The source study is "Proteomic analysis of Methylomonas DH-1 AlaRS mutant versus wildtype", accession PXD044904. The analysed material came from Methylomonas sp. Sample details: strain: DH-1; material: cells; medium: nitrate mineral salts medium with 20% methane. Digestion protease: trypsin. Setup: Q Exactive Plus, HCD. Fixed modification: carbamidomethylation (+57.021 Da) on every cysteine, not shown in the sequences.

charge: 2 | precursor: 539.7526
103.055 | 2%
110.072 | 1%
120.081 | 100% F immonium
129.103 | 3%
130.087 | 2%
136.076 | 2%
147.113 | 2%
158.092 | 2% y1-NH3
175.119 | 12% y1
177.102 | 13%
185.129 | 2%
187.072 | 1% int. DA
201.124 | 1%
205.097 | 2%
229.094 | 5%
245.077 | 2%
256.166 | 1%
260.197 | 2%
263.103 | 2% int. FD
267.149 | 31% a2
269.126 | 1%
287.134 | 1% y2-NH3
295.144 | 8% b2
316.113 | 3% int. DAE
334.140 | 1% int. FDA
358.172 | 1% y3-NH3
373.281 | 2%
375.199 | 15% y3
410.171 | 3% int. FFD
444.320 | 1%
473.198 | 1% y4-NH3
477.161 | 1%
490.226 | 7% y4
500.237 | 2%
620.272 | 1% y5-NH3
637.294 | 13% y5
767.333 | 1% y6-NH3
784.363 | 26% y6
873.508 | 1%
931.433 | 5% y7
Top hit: FFFFDAER
Probability: 99%
PTMs: none
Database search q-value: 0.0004